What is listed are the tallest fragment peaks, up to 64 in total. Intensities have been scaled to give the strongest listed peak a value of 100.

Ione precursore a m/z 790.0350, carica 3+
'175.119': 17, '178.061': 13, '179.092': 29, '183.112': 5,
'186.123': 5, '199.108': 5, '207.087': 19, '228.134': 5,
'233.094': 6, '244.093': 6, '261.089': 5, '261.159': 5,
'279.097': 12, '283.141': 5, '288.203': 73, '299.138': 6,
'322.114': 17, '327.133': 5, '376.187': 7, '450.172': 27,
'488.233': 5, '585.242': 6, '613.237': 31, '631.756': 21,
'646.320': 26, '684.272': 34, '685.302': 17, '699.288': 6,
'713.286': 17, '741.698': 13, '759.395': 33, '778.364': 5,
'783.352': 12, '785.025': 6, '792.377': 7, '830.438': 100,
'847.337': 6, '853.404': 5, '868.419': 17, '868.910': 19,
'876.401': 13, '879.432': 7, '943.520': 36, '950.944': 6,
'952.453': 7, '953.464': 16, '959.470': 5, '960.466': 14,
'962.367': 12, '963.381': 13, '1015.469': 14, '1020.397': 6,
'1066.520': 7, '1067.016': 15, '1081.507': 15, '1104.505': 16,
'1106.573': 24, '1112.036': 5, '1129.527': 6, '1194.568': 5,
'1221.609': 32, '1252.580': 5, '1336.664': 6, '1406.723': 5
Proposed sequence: [Carbamyl]-YDQYAYDGKDYIALNEDLR [90%]
Mods: carbamylation on the N-terminus
Molecular formula: C105H150N26O37
Mass error: +7.4 ppm
Backbone bonds with an ion: 13 of 18
Precursor neutral mass: 2367.083 Da
Stretches of unproven order: D2-Y4, G8-K9, N15-D17
Explained peaks: 175.119 y1; 288.203 y2; 646.320 y5; 759.395 y6; 830.438 y7; 943.520 y8; 1106.573 y9; 1221.609 y10; 1406.723 y12; 1081.507 y18(2+); 613.237 b4; 684.272 b5; 847.337 b6; 962.367 b7; 631.756 b10(2+); 713.286 b11(2+); 950.944 y16-H2O(2+); 1015.469 y17-NH3(2+); 186.123 GK internal; 228.134 LN internal; 244.093 DQ internal; 279.097 YD internal

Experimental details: This one is from Homo sapiens. The sample: material: peripheral blood mononuclear cell nuclear extract; treatment: none (nuclear proteome); extract: nuclear extract, FASP digest; method: label-free, SAX fractionation; fraction: SAX pH 3. The data were collected using HCD fragmentation.